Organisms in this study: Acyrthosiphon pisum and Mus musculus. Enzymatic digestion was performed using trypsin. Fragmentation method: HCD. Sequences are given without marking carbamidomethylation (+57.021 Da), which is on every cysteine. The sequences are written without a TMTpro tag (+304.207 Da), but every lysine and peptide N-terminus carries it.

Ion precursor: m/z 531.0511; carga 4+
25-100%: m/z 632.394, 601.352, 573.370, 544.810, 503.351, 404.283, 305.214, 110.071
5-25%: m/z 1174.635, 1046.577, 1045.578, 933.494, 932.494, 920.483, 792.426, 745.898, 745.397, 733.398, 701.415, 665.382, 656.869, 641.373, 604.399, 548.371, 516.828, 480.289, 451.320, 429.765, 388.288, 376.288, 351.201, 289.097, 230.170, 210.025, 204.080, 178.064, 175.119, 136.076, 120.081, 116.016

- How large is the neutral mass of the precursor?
  Using (m/z − 1.00728) × 4, the mass is 2120.175 Da.

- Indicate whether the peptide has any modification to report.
  No modifications to list.

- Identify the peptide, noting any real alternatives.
  VVECQLETHNRK
Assignment confidence: 0.99

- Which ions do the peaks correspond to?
  110.07: immonium H
289.10: internal-CQ
305.21: tag ion
376.29: a1
404.28: b1
429.77: y4^2+
451.32: y1
480.29: y5^2+
503.35: b2
544.81: y6^2+
601.35: y7^2+
604.40: a3
632.39: b3
656.87: y8-NH3^2+
665.38: y8^2+
745.40: y9^2+
745.90: y9^2+ isotope
792.43: b4
920.48: b5

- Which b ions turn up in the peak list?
  b1, b2, b3, b4 and b5.

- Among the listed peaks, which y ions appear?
  y1, y4, y5, y6, y7, y8 and y9.

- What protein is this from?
  Serine/threonine-protein kinase WNK1 (Wnk1, P83741, Mus musculus), residues 1127 to 1138.